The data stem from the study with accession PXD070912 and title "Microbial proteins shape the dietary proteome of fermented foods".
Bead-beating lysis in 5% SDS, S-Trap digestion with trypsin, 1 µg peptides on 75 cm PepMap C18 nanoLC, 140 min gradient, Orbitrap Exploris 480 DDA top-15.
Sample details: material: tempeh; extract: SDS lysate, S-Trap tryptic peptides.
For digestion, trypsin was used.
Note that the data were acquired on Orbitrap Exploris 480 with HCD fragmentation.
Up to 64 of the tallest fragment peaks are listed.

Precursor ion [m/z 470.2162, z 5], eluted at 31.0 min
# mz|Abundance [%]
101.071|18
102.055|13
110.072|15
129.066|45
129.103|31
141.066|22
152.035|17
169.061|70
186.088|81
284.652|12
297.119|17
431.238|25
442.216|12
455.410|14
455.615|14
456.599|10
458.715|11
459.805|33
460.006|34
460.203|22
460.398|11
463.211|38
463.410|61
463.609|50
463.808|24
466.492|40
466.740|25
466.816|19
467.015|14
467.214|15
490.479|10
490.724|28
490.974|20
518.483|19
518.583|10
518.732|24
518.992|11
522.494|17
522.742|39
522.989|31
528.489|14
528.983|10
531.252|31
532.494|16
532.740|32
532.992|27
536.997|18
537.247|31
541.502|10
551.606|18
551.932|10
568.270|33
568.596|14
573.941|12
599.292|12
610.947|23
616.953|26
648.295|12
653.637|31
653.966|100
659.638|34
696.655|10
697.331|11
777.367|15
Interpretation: GQGQQEQHEQGEKWEHGAQR
Certainty: 99%
Other candidates: none found
Mods: none | Calculated mass: 2346.0486 Da | Precursor mass error: -1.7 ppm | Backbone bonds with an ion: 9 of 19 | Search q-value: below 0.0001 | Order taken from the database: G1-Q2, G3-Q4, H8-Q10, G11-K13, W14-E15, G17-R20
Annotated peaks: y4 = 431.238, y5²⁺ = 284.652, y7²⁺ = 442.216, y10²⁺ = 599.292, y13³⁺ = 531.252, y14³⁺ = 573.941, y15³⁺ = 616.953, y16³⁺ = 659.638, b2 = 186.088, b2-NH3 = 169.061, precursor-NH3⁵⁺ = 466.816, imm Q = 101.071, imm E = 102.055, imm H = 110.072, precursor-NH3⁵⁺ 13C = 467.015, precursor-NH3⁵⁺ 13C2 = 467.214